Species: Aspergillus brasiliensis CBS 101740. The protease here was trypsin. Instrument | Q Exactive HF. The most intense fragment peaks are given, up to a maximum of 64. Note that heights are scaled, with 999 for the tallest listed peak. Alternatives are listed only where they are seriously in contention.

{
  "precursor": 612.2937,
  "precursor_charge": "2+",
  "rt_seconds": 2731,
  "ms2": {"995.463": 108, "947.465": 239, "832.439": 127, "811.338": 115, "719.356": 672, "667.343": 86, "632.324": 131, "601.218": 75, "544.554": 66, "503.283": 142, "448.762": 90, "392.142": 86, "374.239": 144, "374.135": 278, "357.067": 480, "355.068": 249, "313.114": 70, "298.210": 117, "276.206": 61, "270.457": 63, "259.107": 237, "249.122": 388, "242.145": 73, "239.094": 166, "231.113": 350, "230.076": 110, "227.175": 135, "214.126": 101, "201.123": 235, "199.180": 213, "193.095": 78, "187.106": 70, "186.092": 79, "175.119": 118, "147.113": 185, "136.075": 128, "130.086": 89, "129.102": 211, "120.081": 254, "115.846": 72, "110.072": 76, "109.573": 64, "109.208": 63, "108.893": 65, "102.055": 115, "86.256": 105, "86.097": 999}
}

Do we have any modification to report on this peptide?
Negative.

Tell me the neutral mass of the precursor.
Multiplying (m/z − 1.00728) by 2 gives a neutral mass of 1222.573 Da.

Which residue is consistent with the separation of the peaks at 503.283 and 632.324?
gap=129.041; residue=glutamate (E); residue mass=129.043

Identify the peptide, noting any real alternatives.
* EFDISEENIK (confidence 99%)

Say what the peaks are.
147.11 -> y1 +K, 374.24 -> y3 +NI, 503.28 -> y4 +E, 632.32 -> y5 +E, 719.36 -> y6 +S, 832.44 -> y7 +I, 947.47 -> y8 +D, 392.14 -> b3 +EFD, 129.10 -> y1-H2O, 130.09 -> y1-NH3, 259.11 -> b2-H2O, 374.14 -> b3-H2O, 102.06 -> a1, 249.12 -> a2, 201.12 -> IS internal, 86.10 -> Imm-L/I, 120.08 -> Imm-F